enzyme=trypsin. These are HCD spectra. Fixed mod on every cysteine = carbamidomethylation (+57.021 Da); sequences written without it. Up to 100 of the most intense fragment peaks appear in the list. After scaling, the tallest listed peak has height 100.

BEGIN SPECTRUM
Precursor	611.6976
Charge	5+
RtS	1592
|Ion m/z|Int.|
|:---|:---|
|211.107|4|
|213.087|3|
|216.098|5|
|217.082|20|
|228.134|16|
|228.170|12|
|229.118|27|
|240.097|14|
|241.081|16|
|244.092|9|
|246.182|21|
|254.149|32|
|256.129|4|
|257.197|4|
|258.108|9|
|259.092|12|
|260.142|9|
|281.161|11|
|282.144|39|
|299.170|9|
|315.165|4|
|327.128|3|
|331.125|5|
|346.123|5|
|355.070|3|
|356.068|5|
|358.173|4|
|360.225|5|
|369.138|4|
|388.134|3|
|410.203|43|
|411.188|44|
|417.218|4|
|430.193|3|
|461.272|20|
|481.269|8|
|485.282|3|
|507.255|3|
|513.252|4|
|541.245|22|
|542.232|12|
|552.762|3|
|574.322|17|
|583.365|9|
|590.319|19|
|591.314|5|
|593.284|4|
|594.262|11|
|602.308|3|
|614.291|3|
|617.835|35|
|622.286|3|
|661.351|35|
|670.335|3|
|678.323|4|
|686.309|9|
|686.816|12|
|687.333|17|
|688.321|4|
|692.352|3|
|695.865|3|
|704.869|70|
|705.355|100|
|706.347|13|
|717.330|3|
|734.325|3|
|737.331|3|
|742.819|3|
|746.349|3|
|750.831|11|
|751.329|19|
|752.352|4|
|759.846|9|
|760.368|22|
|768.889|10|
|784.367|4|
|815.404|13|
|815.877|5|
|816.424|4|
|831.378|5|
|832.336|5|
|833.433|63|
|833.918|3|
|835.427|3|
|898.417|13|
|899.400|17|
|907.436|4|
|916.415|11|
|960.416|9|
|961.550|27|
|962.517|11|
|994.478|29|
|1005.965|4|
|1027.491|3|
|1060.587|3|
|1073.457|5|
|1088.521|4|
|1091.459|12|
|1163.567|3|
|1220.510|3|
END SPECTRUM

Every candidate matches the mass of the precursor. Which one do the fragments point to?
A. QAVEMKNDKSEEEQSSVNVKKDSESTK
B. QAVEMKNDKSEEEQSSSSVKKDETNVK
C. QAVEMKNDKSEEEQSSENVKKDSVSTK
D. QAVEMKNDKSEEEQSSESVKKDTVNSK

Selected: B, QAVEMKNDKSEEEQSSSSVKKDETNVK. How many b and y ions match? 10 for A, 19 for B, 10 for C and 9 for D.

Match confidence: 98%
Fragment assignments: int(VE-H2O) at 211.107, int(QS) at 216.098, int(SE) at 217.082, y2-H2O at 228.170, int(VE) at 229.118, int(EQ-H2O) at 240.097, int(EE-H2O) at 241.081, y2 at 246.182, int(KK) at 257.197, int(EQ) at 258.108, int(EE) at 259.092, int(MK) at 260.142, b3-H2O at 281.161, b3-NH3 at 282.144, b3 at 299.170, int(TNV) at 315.165, int(SEE) at 346.123, int(KND) at 358.173, y3 at 360.225, int(EEE) at 388.134, b4-H2O at 410.203, b4-NH3 at 411.188, y7++ at 417.218, y4 at 461.272, y8++ at 481.269, b5-H2O at 541.245, b5-NH3 at 542.232, y10++ at 574.322, y5 at 590.319, y11++ at 617.835, b11-NH3++ at 622.286, y12++ at 661.351, b6-NH3 at 670.335, b12-H2O++ at 686.309, b12-NH3++ at 686.816, y6-H2O at 687.333, y6-NH3 at 688.321, y13-H2O++ at 695.865, y13++ at 704.869, y6 at 705.355, b13-H2O++ at 750.831, b13-NH3++ at 751.329, b13++ at 759.846, y14++ at 768.889, b7-NH3 at 784.367, y7-NH3 at 816.424, y7 at 833.433, b8-H2O at 898.417, b8-NH3 at 899.400, b8 at 916.415, y8 at 961.550, y18++ at 1005.965, b9-NH3 at 1027.491, y9 at 1060.587